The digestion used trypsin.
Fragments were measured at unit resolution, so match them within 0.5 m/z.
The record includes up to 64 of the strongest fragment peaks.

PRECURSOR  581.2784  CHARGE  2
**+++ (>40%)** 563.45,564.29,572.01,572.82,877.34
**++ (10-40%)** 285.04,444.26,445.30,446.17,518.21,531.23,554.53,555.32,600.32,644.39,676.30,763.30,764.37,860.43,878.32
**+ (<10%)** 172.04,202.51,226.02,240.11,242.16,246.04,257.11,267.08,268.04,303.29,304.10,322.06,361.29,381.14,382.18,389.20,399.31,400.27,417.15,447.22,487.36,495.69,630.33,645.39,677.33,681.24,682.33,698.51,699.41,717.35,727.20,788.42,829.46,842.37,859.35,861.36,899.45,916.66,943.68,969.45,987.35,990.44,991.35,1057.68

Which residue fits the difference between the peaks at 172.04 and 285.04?
A gap of 113.00 fits leucine or isoleucine (L/I), residue mass 113.08.

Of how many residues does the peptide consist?
It contains 11 residues.

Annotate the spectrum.
246.04 = y2 +AR, 389.20 = y3 +E[Methyl], 446.17 = y4 +G, 676.30 = y6 +TE, 763.30 = y7 +S, 877.34 = y8 +N, 990.44 = y9 +L, 495.69 = y9++, 172.04 = b2 +NG, 285.04 = b3 +L, 987.35 = b10, 859.35 = y8-H2O, 267.08 = b3-H2O, 268.04 = b3-NH3, 381.14 = b4-H2O, 969.45 = b10-H2O, 257.11 = a3, 572.01 = prec-H2O++, 447.22 = y4 isotope, 677.33 = y6 isotope, 764.37 = y7 isotope, 878.32 = y8 isotope, 991.35 = y9 isotope

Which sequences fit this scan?
NGLNSTEGE[Methyl]AR, probability 0.90

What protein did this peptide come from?
BTB/POZ domain-containing protein KCTD3 (KCTD3, Q9Y597), residues 150 to 160.

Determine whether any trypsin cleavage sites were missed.
No.